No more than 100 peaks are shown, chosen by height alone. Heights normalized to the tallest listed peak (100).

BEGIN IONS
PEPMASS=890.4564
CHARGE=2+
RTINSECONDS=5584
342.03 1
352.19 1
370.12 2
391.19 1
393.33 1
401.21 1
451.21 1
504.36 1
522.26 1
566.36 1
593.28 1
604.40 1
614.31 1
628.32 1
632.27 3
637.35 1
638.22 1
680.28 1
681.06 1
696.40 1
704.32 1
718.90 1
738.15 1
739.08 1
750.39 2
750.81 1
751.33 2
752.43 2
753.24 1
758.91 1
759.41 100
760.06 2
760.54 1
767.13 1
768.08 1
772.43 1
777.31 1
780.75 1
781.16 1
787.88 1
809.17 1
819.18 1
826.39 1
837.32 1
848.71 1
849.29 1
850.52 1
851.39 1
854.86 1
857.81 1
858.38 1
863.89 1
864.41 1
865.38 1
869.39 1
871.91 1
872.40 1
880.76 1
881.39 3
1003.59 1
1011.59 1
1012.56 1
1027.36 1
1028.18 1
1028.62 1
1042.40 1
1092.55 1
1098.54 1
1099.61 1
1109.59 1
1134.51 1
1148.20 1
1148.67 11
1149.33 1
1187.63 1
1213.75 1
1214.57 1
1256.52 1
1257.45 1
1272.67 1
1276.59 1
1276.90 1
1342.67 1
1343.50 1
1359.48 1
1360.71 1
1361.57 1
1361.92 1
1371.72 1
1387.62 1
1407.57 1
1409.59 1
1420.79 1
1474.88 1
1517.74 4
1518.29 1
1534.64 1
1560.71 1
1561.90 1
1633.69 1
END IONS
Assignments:
ion	m/z
b6	632.27
y14²⁺	759.41
parent-H2O²⁺	881.39
y10	1148.67
Putative IDs:
1) YVPGSQPSIEESLFVK	toss-up
Measured neutral mass: 1778.898 Da

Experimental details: The material is from Prymnesium parvum. Recorded for this sample: strain: 12B1; material: lyophilized cell pellet; extract: tryptic peptides (urea/SDS lysate). Cleaved with trypsin. The spectra come from Orbitrap Fusion, and fragmentation was by CID. Fragments were measured at unit resolution, so match them within 0.5 m/z.